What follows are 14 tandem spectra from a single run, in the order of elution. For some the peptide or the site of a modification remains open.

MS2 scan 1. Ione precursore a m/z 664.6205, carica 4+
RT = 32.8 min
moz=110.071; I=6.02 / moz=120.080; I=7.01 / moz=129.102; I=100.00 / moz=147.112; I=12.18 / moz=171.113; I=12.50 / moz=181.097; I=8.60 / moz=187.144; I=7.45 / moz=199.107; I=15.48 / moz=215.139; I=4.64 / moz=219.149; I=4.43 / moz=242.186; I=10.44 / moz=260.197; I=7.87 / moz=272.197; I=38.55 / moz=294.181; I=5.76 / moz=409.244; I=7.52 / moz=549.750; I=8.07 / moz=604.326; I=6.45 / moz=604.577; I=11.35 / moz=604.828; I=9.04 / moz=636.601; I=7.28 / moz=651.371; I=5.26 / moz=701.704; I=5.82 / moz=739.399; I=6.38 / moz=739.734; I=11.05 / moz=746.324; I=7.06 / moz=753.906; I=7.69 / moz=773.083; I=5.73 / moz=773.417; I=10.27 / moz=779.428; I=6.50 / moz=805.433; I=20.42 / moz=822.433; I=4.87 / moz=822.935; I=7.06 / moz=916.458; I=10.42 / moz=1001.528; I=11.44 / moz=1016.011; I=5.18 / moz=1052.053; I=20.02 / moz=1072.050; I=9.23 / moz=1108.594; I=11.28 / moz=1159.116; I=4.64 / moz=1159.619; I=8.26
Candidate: IKPTITSSLAHHE(+14.02)SNHFKE(+14.02)LLPK
Probability: 35%
Observed mass: 2654.453 Da
Peaks accounted for:
H immonium	110.071
F immonium	120.080
y1-H2O	129.102
y1	147.112
b2	242.186
y21^4	604.326
y21^4 13C	604.577
y21^4 13C2	604.828
y18^3	701.704
y19^3	739.399
y19^3 13C	739.734
y12^2	753.906
y20^3	773.083
y20^3 13C	773.417
y21^3	805.433
y13^2	822.433
y13^2 13C	822.935
y17^2	1001.528
y18^2	1052.053
y19^2	1108.594
y20^2	1159.116
y20^2 13C	1159.619

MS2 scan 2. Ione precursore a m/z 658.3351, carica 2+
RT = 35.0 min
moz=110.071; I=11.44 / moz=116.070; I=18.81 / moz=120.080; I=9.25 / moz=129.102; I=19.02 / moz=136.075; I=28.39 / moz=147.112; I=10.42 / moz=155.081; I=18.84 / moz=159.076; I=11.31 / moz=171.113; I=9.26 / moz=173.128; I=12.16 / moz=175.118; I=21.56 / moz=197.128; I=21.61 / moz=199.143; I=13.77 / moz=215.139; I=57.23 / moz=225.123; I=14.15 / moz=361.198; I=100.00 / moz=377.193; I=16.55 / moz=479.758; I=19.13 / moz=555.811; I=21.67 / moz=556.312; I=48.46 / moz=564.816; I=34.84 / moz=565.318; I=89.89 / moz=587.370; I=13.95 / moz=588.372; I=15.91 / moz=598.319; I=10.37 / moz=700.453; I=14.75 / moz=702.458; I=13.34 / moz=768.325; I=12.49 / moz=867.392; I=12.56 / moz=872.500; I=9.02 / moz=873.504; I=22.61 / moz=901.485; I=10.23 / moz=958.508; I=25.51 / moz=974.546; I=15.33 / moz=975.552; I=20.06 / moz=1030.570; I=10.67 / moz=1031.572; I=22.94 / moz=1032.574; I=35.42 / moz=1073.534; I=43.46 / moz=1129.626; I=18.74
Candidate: (+42.01)-TVDGPSLKDWR
Probability: 85%
Molecular formula: C58H90N16O19
Theoretical neutral mass: 1314.6568 Da
Error: -0.9 ppm
Matched intensity: 33%
Observed mass: 1314.656 Da
Peaks accounted for:
a1	116.070
y1	175.118
a2	215.139
b2-H2O	225.123
y2	361.198
y8^2	479.758
y7	901.485
y8	958.508
y9	1073.534

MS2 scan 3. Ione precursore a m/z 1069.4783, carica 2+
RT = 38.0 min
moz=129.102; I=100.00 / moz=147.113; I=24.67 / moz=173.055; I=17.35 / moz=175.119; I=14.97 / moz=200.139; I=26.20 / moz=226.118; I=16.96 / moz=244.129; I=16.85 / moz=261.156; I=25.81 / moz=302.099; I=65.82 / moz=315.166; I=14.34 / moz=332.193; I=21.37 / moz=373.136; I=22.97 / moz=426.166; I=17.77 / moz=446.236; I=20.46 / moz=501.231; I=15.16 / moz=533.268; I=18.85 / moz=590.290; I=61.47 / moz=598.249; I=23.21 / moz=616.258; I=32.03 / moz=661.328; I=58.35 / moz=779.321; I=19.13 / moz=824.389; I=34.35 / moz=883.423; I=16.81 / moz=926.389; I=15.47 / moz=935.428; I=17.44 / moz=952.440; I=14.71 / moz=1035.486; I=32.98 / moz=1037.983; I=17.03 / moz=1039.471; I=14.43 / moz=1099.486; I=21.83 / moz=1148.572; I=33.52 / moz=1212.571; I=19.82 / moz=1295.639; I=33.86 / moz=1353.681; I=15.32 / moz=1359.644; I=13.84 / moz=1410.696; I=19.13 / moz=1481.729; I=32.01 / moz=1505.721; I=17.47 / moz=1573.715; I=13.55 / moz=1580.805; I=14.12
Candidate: DGEAKDFFLM(+31.99)QYAGSNANK
Probability: 85%
Molecular formula: C92H136N24O33S
Theoretical neutral mass: 2136.9422 Da
Error: -0.1 ppm
Matched intensity: 63%
Observed mass: 2136.942 Da
Peaks accounted for:
y1-H2O	129.102
y1	147.113
b2	173.055
internal AK	200.139
y2-NH3	244.129
y2	261.156
b3	302.099
y3-NH3	315.166
y3	332.193
b4	373.136
y4	446.236
b5	501.231
y5	533.268
y6	590.290
b6-H2O	598.249
b6	616.258
y7	661.328
y8	824.389
y15^2	883.423
y9-NH3	935.428
y9	952.440

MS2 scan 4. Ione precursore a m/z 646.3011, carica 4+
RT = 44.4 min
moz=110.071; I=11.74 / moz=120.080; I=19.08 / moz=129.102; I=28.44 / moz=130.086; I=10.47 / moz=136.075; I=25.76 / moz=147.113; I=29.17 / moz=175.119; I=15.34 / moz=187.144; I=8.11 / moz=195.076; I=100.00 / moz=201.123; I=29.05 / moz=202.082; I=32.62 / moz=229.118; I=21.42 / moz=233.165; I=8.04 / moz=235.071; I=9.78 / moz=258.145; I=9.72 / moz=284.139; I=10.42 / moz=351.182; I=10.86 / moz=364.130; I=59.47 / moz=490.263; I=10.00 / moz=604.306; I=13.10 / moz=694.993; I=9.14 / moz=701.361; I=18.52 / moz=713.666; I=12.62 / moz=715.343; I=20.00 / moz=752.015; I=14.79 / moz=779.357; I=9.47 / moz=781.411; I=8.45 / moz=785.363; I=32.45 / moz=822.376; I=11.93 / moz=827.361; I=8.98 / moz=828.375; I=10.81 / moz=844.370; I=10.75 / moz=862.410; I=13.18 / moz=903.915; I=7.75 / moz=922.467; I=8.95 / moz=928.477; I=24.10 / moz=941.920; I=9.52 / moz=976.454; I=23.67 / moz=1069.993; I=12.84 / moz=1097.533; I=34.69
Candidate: VETNGGAFEQVNLLAGENPNESVR with a potassium ion in place of a proton (+37.956 Da); the site is not settled
Probability: 40%
Observed mass: 2581.175 Da
Peaks accounted for:
F immonium	120.080
y1	175.119
a2	201.123
b2	229.118
y6^2	351.182
y4	490.263
y5	604.306
y6	701.361
y16^2	903.915
y20^2	1069.993

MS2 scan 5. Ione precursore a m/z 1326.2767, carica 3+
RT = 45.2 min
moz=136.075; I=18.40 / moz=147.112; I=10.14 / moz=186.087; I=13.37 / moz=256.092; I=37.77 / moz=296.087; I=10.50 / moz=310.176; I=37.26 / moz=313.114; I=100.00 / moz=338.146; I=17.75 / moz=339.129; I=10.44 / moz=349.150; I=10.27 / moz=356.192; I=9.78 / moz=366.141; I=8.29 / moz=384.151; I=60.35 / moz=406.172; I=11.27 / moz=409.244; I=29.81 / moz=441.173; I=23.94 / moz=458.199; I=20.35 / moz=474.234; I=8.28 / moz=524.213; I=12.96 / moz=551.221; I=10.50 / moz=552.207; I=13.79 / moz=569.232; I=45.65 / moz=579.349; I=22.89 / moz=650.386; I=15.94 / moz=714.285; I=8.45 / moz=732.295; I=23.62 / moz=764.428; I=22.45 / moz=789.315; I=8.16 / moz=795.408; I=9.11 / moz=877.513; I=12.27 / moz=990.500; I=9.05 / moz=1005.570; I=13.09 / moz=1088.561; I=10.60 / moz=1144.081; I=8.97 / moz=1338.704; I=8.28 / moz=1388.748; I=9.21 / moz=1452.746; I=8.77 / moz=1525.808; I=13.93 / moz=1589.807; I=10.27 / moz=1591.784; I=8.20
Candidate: (+26.02)-NDGAGQYGYNAYSNGDQPVYNIHNSM(+15.99)VQLNAGIVYK
Probability: 90%
Theoretical neutral mass: 3975.8122 Da
Error: -1.0 ppm
Matched intensity: 91%
Observed mass: 3975.808 Da
Peaks accounted for:
Y immonium	136.075
y1	147.112
internal GQ	186.087
b2	256.092
b3-NH3	296.087
y2	310.176
b3	313.114
internal GQY	349.150
internal QLN	356.192
b4-H2O	366.141
b4	384.151
internal GQYG	406.172
y3	409.244
b5	441.173
internal PVYN	474.234
b6-H2O	551.221
b6-NH3	552.207
b6	569.232
y5	579.349
y6	650.386
b7-H2O	714.285
b7	732.295
y7	764.428
b8	789.315
y14^2	795.408
y8	877.513
y17^2	990.500
y9	1005.570
y19^2	1088.561
y20-NH3^2	1144.081
y12	1338.704
y13-CH4SO	1388.748
y13	1452.746
y14-CH4SO	1525.808
y14	1589.807

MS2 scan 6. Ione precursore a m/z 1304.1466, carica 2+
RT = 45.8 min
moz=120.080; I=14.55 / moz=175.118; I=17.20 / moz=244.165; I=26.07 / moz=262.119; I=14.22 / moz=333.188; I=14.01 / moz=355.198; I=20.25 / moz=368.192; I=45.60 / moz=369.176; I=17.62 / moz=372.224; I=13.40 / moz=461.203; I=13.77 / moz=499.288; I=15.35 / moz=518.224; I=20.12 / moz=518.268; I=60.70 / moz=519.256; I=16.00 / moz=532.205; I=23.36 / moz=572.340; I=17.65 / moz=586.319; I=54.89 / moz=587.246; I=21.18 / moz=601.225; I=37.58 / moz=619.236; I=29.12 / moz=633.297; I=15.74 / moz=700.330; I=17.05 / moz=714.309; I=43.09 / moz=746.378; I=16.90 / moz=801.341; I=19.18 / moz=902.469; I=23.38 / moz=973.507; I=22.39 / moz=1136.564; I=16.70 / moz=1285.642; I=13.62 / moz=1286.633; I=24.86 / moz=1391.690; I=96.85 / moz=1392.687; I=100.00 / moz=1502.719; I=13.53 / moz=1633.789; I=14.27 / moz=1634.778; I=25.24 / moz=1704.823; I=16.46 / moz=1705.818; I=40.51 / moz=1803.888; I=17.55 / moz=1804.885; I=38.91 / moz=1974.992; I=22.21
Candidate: FNGQSVGIVAN(+0.98)QPSAYAGVLDANASR
Probability: 75%
Other contenders: FNGQSVGIVANQ(+0.98)PSAYAGVLDANASR, 15%
Observed mass: 2606.279 Da
Peaks accounted for under the best match:
F immonium	120.080
y1	175.118
b2	262.119
y3	333.188
y5	518.268
b6	633.297
y7	746.378
b9	902.469
b10	973.507
y11	1136.564
y14	1391.690
y14 13C	1392.687
y15-NH3	1502.719
b16	1634.778
b17	1705.818
y18	1804.885
b20	1974.992

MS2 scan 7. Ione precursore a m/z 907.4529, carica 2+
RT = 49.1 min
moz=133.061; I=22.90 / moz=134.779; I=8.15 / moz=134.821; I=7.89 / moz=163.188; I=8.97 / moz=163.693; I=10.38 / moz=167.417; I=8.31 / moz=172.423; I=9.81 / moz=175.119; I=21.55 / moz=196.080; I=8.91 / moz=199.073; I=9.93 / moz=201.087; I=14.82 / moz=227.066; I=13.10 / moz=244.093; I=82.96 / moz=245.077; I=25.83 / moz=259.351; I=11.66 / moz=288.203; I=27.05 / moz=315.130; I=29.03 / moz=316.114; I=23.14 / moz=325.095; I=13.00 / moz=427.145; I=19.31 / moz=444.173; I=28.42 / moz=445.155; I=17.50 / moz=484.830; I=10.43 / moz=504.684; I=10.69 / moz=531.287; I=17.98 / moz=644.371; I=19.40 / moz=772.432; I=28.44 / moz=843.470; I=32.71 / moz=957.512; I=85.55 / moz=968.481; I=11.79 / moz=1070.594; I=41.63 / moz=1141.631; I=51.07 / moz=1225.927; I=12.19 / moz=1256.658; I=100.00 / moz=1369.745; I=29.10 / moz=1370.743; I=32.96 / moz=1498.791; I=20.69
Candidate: DQAEIDALNAQINELR via the M+1 peak
Probability: 75%
Other contenders: DQ(+0.98)AEIDALNAQINELR, 10%
Observed mass: 1812.891 Da (M+1 peak)
Peaks accounted for under the best match:
y1	175.119
internal AE	201.087
b2-NH3	227.066
b2	244.093
y2	288.203
b3	315.130
b4-NH3	427.145
b4	444.173
y4	531.287
y5	644.371
y6	772.432
y7	843.470
y8	957.512
y9	1070.594
y10	1141.631
y11	1256.658
y12	1369.745
y12 13C	1370.743
y13	1498.791

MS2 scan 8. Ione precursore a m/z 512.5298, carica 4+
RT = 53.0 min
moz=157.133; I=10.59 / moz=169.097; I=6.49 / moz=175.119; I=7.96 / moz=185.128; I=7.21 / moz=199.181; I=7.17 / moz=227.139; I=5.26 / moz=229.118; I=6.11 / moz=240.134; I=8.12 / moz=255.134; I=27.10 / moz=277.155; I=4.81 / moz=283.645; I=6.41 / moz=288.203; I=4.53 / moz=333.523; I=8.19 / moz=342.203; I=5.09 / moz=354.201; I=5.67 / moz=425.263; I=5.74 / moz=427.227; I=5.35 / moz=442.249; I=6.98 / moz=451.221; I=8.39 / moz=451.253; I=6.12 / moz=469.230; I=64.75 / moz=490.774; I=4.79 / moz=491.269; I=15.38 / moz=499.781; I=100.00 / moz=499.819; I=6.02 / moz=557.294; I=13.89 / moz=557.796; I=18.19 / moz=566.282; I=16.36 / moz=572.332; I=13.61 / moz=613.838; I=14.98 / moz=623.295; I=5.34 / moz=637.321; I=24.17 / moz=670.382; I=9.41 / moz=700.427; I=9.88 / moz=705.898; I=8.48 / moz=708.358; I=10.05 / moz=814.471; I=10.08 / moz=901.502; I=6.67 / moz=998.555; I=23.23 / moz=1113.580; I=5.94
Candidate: (+26.02)-IDVDPAALLDPSNKFHLR
Probability: 90%
Theoretical neutral mass: 2046.0898 Da
Error: +0.1 ppm
Matched intensity: 93%
Observed mass: 2046.090 Da
Peaks accounted for:
internal AL-CO	157.133
internal PA	169.097
y1	175.119
internal AL	185.128
a2	227.139
internal LD	229.118
internal PAA	240.134
b2	255.134
y2	288.203
y8^3	333.523
y5-NH3^2	342.203
b3	354.201
y3	425.263
y7-H2O^2	442.249
b4-H2O	451.221
y7^2	451.253
b4	469.230
y8-H2O^2	490.774
y8-NH3^2	491.269
y8^2	499.781
y9^2	557.294
y9^2 13C	557.796
b5	566.282
y4	572.332
y10^2	613.838
b6	637.321
y11^2	670.382
y5	700.427
y12^2	705.898
b7	708.358
y6	814.471
y7	901.502
y8	998.555
y9	1113.580

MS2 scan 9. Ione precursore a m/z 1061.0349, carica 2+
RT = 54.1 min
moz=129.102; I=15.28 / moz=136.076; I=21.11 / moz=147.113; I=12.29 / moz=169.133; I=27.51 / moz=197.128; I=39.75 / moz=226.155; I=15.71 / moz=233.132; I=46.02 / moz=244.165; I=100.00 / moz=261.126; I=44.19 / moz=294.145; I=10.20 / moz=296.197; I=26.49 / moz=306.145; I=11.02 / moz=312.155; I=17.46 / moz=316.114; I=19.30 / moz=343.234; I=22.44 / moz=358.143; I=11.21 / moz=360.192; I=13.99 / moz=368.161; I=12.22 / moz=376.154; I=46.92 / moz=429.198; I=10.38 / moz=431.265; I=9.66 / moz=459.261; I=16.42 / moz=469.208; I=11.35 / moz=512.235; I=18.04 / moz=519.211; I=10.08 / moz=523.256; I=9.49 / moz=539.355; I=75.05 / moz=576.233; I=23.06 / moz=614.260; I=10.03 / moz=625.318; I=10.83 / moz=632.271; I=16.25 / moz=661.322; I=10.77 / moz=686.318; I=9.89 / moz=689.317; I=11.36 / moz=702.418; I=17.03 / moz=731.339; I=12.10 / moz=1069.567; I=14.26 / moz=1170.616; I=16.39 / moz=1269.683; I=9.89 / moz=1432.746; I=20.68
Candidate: M(+15.99)LDE(+14.02)GIYVTGFYYPVVPK
Probability: 90%
Molecular formula: C102H149N19O28S
Theoretical neutral mass: 2120.0540 Da
Error: +0.6 ppm
Matched intensity: 89%
Observed mass: 2120.055 Da
Peaks accounted for:
y1-H2O	129.102
Y immonium	136.076
y1	147.113
b2-CH4SO	197.128
y2-H2O	226.155
a2	233.132
y2	244.165
b2	261.126
internal PVV	296.197
internal TGF	306.145
b3-CH4SO	312.155
internal DE(+14.02)G	316.114
y3	343.234
b3-H2O	358.143
internal YPV	360.192
internal GFY	368.161
b3	376.154
internal LDE(+14.02)G	429.198
internal YPVV	459.261
internal TGFY	469.208
b5-CH4SO	512.235
b4	519.211
internal YYPV	523.256
y5	539.355
b5	576.233
b6-CH4SO	625.318
a6	661.322
b6	689.317
y6	702.418
y9	1069.567
y10	1170.616
y11	1269.683
y12	1432.746

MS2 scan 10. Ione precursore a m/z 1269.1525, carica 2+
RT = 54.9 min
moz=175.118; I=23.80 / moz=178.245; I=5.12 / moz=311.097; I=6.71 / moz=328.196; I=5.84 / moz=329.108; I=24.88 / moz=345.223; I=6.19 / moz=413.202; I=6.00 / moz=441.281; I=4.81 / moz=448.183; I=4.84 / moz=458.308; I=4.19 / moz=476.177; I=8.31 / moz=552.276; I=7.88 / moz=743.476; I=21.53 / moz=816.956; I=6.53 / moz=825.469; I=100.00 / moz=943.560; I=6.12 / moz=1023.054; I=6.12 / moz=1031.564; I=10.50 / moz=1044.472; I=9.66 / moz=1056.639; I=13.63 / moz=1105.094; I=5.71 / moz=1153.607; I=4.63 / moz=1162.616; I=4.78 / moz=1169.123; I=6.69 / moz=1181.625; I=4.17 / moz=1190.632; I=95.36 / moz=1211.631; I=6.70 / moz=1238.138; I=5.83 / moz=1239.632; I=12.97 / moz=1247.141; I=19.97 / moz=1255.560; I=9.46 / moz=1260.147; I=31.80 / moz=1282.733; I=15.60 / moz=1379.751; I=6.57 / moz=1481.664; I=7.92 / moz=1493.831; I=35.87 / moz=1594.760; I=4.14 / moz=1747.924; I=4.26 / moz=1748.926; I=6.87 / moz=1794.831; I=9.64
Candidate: (+42.01)-DGNFPTVDRPNPEIAEALTLGLR
Probability: 85%
Molecular formula: C111H177N31O37
Theoretical neutral mass: 2536.2922 Da
Error: -0.7 ppm
Matched intensity: 88%
Observed mass: 2536.290 Da
Peaks accounted for:
y1	175.118
b3-H2O	311.097
y3-NH3	328.196
b3	329.108
y3	345.223
internal PTVD	413.202
y4-NH3	441.281
a4	448.183
y4	458.308
b4	476.177
y7	743.476
y15-NH3^2	816.956
y15^2	825.469
y9	943.560
y19-NH3^2	1023.054
y19^2	1031.564
b9	1044.472
y10	1056.639
y20^2	1105.094
y21-NH3^2	1153.607
y22-H2O^2	1181.625
y22^2	1190.632
b11	1255.560
precursor-H2O^2	1260.147
y12	1282.733
y13-NH3	1379.751
b13	1481.664
y14	1493.831
b14	1594.760
y16-NH3	1747.924
y16-NH3 13C	1748.926
b16	1794.831

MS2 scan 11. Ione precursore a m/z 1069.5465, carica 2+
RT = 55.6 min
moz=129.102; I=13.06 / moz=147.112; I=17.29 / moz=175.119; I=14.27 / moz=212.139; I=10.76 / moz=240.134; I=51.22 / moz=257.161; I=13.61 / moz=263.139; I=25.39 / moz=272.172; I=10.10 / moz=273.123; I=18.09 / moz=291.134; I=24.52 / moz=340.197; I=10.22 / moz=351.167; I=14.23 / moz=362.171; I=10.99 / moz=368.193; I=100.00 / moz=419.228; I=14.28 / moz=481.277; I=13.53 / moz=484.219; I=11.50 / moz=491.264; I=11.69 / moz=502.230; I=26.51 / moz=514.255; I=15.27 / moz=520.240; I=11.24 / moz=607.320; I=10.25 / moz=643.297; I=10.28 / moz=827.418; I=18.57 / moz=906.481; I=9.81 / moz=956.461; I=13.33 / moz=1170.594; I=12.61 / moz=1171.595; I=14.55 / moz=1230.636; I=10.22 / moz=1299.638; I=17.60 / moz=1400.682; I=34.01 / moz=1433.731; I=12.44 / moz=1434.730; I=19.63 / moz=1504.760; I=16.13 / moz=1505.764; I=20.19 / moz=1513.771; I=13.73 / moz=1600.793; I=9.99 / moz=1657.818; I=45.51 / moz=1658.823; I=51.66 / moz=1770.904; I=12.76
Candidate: (+26.02)-VNQIGSLTETLEAIEMAHR
Probability: 80%
Observed mass: 2137.078 Da
Peaks accounted for:
y1	175.119
a2	212.139
b2	240.134
a3	340.197
b3-NH3	351.167
b3	368.193
b4	481.277
y4	514.255
b6-H2O	607.320
y5	643.297
y7	827.418
y8	956.461
y10	1170.594
y10 13C	1171.595
y11	1299.638
y12	1400.682
y13	1513.771
y14	1600.793
y15	1657.818
y15 13C	1658.823
y16	1770.904

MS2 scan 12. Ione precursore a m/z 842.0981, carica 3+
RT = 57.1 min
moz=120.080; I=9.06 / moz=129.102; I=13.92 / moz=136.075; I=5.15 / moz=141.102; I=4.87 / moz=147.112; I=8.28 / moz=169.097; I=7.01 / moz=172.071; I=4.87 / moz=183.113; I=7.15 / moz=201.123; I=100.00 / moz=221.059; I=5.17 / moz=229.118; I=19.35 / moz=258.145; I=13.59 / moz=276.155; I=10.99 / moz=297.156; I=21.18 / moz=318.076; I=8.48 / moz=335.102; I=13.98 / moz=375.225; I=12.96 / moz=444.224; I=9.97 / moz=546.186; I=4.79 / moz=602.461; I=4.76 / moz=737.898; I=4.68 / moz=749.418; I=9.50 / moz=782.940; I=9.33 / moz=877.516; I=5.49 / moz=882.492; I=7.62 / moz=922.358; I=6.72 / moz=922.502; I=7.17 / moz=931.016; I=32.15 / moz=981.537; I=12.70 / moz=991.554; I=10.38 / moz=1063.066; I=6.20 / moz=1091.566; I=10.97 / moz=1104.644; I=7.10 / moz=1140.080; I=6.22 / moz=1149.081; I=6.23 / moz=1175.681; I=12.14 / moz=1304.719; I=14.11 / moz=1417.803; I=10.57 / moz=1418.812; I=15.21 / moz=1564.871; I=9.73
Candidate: DLNGM(+31.99)TPAQFLEALNKNFIVEK
Probability: 90%
Molecular formula: C112H178N28O36S
Theoretical neutral mass: 2523.2679 Da
Error: +1.8 ppm
Matched intensity: 91%
Observed mass: 2523.272 Da
Peaks accounted for:
F immonium	120.080
y1-H2O	129.102
internal PA-CO	141.102
y1	147.112
internal PA	169.097
internal NG	172.071
a2	201.123
internal GM(+31.99)	221.059
b2	229.118
y2-H2O	258.145
y2	276.155
internal PAQ	297.156
internal NGM(+31.99)	335.102
y3	375.225
internal PAQF	444.224
b5-NH3	546.186
y6	749.418
y13^2	782.940
y7	877.516
y15^2	882.492
y16-NH3^2	922.502
y16^2	931.016
y17^2	981.537
y8	991.554
y18^2	1063.066
y19^2	1091.566
y9	1104.644
y20-NH3^2	1140.080
y10	1175.681
y11	1304.719
y12	1417.803
y12 13C	1418.812
y13	1564.871

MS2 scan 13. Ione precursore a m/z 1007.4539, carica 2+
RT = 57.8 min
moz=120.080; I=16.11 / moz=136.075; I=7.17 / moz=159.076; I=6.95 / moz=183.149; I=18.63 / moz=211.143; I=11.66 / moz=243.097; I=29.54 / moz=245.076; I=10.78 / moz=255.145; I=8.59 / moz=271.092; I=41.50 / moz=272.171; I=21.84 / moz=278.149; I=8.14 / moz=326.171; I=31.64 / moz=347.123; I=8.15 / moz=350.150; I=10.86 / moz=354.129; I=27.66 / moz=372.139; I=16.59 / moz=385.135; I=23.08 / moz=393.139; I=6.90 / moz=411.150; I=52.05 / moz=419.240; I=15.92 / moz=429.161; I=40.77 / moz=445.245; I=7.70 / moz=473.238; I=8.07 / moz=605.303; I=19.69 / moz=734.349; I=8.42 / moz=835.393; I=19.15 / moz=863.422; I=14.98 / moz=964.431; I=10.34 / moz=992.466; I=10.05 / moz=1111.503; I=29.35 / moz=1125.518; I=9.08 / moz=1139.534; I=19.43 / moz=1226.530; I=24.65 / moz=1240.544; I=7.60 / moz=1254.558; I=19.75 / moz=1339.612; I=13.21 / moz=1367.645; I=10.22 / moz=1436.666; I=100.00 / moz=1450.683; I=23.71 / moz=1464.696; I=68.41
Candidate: DETGFPLD(+14.02)FE(+14.02)TEGEFPR
Probability: 65%
Other contenders: DETGFPLDFE(+14.02)TE(+14.02)GEFPR, 10%; DETGFPLDFETE(+14.02)GE(+14.02)FPR, 10%
Observed mass: 2012.893 Da
Peaks accounted for under the best match:
F immonium	120.080
b2	245.076
y2-NH3	255.145
y2	272.171
b4-H2O	385.135
y3	419.240
y5	605.303
y6	734.349
y7	835.393
y9	1125.518
y10	1254.558
y11	1367.645
y12	1464.696

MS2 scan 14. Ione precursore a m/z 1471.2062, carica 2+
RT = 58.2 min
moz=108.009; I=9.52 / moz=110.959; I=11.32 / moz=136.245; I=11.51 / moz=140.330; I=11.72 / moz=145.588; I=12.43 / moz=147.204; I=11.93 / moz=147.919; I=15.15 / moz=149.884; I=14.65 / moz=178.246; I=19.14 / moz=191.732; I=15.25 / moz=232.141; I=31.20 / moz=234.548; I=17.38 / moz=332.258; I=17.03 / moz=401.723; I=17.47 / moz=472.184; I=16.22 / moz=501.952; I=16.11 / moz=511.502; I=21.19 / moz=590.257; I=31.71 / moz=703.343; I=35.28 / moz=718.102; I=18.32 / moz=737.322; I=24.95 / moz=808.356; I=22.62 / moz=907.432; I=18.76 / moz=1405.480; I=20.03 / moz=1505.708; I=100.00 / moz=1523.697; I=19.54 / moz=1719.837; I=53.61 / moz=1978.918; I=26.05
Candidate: IPSYNQLFSGDPVW(+31.99)ATLEVAGLGM(+15.99)DGR
Probability: 30%
Observed mass: 2940.398 Da
Peaks accounted for:
y2	232.141
internal PSYNQ	590.257
b6	703.343
y14-H2O	1505.708
y16	1719.837
y19	1978.918

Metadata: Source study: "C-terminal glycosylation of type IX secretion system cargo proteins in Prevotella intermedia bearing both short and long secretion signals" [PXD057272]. Sample origin: Prevotella intermedia ATCC 25611 = DSM 20706. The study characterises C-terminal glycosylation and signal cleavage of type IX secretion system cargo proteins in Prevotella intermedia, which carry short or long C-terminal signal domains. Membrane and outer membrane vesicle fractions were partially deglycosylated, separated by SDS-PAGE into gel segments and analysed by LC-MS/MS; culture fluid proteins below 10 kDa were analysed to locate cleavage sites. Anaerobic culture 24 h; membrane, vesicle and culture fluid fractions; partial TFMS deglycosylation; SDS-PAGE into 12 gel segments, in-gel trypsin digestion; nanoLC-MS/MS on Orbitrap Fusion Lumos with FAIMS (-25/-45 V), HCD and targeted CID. Conditions of this sample: strain: ATCC 25611; medium: brain-heart infusion and tryptic soy broth with hemin, vitamin K and cysteine; time: 24 h growth. Digestion was done with trypsin. These spectra were measured on Orbitrap Fusion Lumos.